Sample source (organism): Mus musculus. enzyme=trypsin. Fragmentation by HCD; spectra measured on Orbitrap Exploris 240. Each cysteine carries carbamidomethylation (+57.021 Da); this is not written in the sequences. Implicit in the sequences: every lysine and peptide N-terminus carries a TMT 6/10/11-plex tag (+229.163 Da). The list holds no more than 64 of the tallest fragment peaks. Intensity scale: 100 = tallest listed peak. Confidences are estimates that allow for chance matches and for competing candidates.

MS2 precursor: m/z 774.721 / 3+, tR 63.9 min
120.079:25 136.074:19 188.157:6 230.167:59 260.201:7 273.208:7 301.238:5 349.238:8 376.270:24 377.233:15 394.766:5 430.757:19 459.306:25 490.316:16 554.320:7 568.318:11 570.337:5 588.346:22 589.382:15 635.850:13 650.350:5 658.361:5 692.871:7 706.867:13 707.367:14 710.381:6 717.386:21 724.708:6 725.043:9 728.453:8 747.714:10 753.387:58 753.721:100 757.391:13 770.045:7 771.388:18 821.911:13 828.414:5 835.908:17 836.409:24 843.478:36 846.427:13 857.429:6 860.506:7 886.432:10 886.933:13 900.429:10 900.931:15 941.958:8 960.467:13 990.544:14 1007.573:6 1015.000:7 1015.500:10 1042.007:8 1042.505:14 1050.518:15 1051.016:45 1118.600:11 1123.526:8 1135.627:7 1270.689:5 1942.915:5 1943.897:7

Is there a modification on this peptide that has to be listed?
Yes, record oxidation on M13.

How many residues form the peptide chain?
It contains 14 residues.

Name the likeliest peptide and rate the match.
1. FIVRDFQYNEEEM[+15.9949]K | 0.99

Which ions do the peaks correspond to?
  120.08 immonium F
  136.07 immonium Y
  230.17 whole tag
  349.24 a1
  376.27 y1
  377.23 b1
  430.76 b5(2+)
  459.31 y2-CH4SO
  490.32 b2
  568.32 b7(2+)
  588.35 y3-CH4SO
  589.38 b3
  706.87 b9(2+)
  707.37 b9(2+)+i
  717.39 y4-CH4SO
  728.45 b4-NH3
  753.39 prec-CH4SO(3+)
  753.72 prec-CH4SO(3+)+i
  771.39 b10(2+)
  835.91 b11(2+)
  836.41 b11(2+)+i
  843.48 b5-NH3
  846.43 y5-CH4SO
  860.51 b5
  900.43 b12(2+)
  900.93 b12(2+)+i
  960.47 y6-CH4SO
  990.54 b6-NH3
  1007.57 b6
  1118.60 b7-NH3
  1123.53 y7-CH4SO
  1135.63 b7

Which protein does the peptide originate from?
V-type proton ATPase subunit C 1 (Atp6v1c1, Q9Z1G3), residues 246 to 259.

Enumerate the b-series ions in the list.
b1, b2, b3, b5, b6, b7, b9, b10, b11 and b12.

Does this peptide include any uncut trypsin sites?
The sequence shows 1: after R4.

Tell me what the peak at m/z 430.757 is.
m/z 430.757 is labelled b5(2+), which refers to the first 5 residues (FIVRD), charge 2+.